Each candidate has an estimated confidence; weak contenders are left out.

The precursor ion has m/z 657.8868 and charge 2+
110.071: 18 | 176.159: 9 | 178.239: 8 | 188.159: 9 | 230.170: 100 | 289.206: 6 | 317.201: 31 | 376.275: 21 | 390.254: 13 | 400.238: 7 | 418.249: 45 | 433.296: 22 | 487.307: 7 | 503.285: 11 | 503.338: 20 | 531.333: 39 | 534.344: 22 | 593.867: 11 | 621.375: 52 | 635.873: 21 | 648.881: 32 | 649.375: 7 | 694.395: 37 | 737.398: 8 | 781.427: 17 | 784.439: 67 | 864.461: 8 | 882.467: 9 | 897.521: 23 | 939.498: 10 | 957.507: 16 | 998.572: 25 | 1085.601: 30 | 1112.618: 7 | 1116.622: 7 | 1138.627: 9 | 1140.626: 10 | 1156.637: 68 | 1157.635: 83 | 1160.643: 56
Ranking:
1. [TMT6plex]-STIYSTGK[TMT6plex], confident
Mods: a TMT 6/10/11-plex tag on the N-terminus and a TMT 6/10/11-plex tag on K8
Formula: C53[13C]8H101N11[15N]2O18
Intensity explained: 61%
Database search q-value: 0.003
Assignments:
110.071: 18 <unknown> | 176.159: 9 <unknown> | 178.239: 8 <unknown> | 188.159: 9 <unknown> | 230.170: 100 <tag ion> | 289.206: 6 <a1> | 317.201: 31 <b1> | 376.275: 21 <y1> | 390.254: 13 <a2> | 400.238: 7 <b2-H2O> | 418.249: 45 <b2> | 433.296: 22 <y2> | 487.307: 7 <unknown> | 503.285: 11 <unknown> | 503.338: 20 <a3> | 531.333: 39 <b3> | 534.344: 22 <y3> | 593.867: 11 <unknown> | 621.375: 52 <y4> | 635.873: 21 <unknown> | 648.881: 32 <prec-H2O++> | 649.375: 7 <prec-NH3++> | 694.395: 37 <b4> | 737.398: 8 <unknown> | 781.427: 17 <b5> | 784.439: 67 <y5> | 864.461: 8 <b6-H2O> | 882.467: 9 <b6> | 897.521: 23 <y6> | 939.498: 10 <b7> | 957.507: 16 <unknown> | 998.572: 25 <y7> | 1085.601: 30 <unknown> | 1112.618: 7 <unknown> | 1116.622: 7 <unknown> | 1138.627: 9 <unknown> | 1140.626: 10 <unknown> | 1156.637: 68 <unknown> | 1157.635: 83 <unknown> | 1160.643: 56 <unknown>

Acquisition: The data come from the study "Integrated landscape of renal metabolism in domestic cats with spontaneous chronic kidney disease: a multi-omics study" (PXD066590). Species of origin: Felis catus. Sample conditions: material: kidney cortex. Digested with trypsin. Which instrument? Orbitrap Fusion Lumos.